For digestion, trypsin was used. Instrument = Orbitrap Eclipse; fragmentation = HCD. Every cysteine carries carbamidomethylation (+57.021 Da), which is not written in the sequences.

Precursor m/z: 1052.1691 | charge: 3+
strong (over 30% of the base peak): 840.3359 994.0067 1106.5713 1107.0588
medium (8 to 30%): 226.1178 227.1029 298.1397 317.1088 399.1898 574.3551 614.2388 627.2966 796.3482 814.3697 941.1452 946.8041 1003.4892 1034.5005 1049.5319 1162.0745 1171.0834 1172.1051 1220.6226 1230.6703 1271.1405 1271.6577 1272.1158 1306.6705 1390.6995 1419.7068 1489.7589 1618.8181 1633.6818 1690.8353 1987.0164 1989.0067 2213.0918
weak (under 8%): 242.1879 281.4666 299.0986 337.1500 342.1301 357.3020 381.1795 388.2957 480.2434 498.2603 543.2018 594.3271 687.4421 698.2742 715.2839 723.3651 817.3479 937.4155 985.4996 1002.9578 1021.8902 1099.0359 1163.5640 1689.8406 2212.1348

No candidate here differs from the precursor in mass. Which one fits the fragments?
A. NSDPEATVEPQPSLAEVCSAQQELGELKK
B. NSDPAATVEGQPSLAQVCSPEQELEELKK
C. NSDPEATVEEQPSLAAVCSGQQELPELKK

A (NSDPEATVEPQPSLAEVCSAQQELGELKK). How many b and y ions does each candidate match? 22 for A, 5 for B and 13 for C.

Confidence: very high
Fragment ions: 226.1178: int PQ, 227.1029: int PE, 242.1879: int LK, 298.1397: int PEA, 299.0986: b3-H2O, 317.1088: b3, 342.1301: int DPE, 388.2957: y3, 399.1898: int PEAT, 543.2018: b5, 574.3551: y5, 594.3271: int PQPSLA, 614.2388: b6, 627.2966: int PEATVE, 687.4421: y6, 698.2742: b7-NH3, 715.2839: b7, 796.3482: b8-H2O, 814.3697: b8, 946.8041: y26 3+, 985.4996: y18-NH3 2+, 994.0067: y18 2+, 1049.5319: y19-NH3 2+, 1106.5713: y20 2+, 1162.0745: y21-H2O 2+, 1171.0834: y21 2+, 1220.6226: y22 2+, 1230.6703: y11, 1271.1405: y23 2+, 1306.6705: y24 2+, 1390.6995: y12, 1419.7068: y26 2+, 1489.7589: y13, 1618.8181: y14, 1689.8406: y15, 1690.8353: y15 13C, 1987.0164: y18, 2212.1348: y20